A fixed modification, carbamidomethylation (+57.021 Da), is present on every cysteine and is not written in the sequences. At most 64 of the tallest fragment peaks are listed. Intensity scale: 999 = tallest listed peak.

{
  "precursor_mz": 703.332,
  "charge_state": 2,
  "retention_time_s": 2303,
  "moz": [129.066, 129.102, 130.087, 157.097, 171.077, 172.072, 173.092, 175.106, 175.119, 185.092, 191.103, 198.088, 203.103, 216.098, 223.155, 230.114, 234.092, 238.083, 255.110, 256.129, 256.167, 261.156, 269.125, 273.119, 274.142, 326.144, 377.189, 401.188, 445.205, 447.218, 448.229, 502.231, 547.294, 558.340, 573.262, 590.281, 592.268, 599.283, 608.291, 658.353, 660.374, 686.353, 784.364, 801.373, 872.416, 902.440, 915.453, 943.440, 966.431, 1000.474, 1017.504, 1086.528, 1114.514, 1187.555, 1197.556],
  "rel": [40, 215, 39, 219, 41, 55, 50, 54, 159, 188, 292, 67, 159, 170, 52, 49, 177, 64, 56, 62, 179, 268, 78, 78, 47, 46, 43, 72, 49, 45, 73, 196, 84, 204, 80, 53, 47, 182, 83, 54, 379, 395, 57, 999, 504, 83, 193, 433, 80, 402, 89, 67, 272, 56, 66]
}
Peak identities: 801.373 is b(7), 872.416 is b(8), 943.440 is b(9), 1000.474 is b(10), 686.353 is b(6), 191.103 is y(2), 1114.514 is b(11), 502.231 is b(4), 915.453 is a(9), 185.092 is internal TT-H2O, 599.283 is b(12)-H2O++, 216.098 is internal NT, 203.103 is internal TT, 608.291 is b(12)++, 573.262 is b(5), 273.119 is internal GNT, 269.125 is b(2)-NH3, 401.188 is b(7)++, 198.088 is internal NT-H2O, 1197.556 is b(12)-H2O, 255.110 is internal GNT-H2O, 172.072 is internal GN, 658.353 is a(6), 175.106 is internal TT-CO, 173.092 is y(2)-H2O, 445.205 is y(5)-H2O, 274.142 is y(3)-H2O, 129.066 is internal AG
Candidate sequences: {"ERTDALDAAGNTTA": "99%"}
Monoisotopic mass: 1404.6481 Da; Matched intensity: 64%; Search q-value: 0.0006; Precursor neutral mass: 1404.649 Da; Termini: one end was not made by the enzyme

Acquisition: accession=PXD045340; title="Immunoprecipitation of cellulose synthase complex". Source organism: Arabidopsis thaliana. Sample conditions: material: seedlings; genotype: expressing LTi6b-GFP; treatment: control bait LTi6b-GFP; time: 10 days old; extract: GFP-Trap immunoprecipitation, on-bead trypsin digest. Digest: trypsin. The peptide ions were fragmented by HCD; the mass spectrometer was Q Exactive.